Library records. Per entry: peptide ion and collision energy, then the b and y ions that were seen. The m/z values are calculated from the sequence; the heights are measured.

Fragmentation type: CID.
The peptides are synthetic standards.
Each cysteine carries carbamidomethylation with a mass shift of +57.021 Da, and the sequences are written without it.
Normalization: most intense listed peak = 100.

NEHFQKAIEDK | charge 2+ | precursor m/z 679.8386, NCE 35
244.0928	3	b2
262.1397	13	y2
381.1517	7	b3
391.1823	7	y3
484.7511	6	b8^2
489.7664	2	y8^2
504.2664	7	y4
528.2201	8	b4
549.2723	13	b9^2
558.2958	100	y9^2
575.3035	10	y5
606.7858	21	b10^2
622.8171	5	y10^2
656.2787	10	b5
703.3985	8	y6
784.3737	6	b6
831.4570	12	y7
855.4108	5	b7
968.4948	17	b8
978.5255	24	y8
1097.5375	24	b9
1115.5844	8	y9
1212.5643	11	b10

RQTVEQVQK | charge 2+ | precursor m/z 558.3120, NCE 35
251.6528	1	y4^2
275.1714	17	y2
285.1670	3	b2
307.6665	2	b5^2
374.2398	11	y3
386.2146	3	b3
421.2299	17	b7^2
480.2614	26	y8^2
485.2831	14	b4
502.2984	30	y4
614.3256	43	b5
631.3409	13	y5
730.4094	2	y6
742.3842	58	b6
831.4570	5	y7
841.4526	100	b7
959.5156	7	y8
969.5112	51	b8

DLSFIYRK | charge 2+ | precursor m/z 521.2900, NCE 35
229.1183	20	b2
290.1843	2	y4^2
303.2139	7	y2
316.1503	12	b3
363.7185	12	y5^2
407.2345	100	y6^2
448.2372	3	b7^2
463.2187	4	b4
463.7766	85	y7^2
466.2773	43	y3
576.3028	3	b5
579.3613	46	y4
726.4297	38	y5
813.4617	59	y6
895.4672	17	b7

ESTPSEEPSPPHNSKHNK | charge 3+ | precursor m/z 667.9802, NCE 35
318.1296	3	b3
364.1959	3	y6^2
398.2146	4	y3
481.2518	1	y8^2
529.7781	24	y9^2
573.2941	4	y10^2
613.3416	15	y5
621.8206	100	y11^2
631.2570	1	b6
686.3419	16	y12^2
750.8631	14	y13^2
794.3792	11	y14^2
842.9055	92	y15^2
893.4294	11	y16^2
928.4139	5	b17^2
936.9454	1	y17^2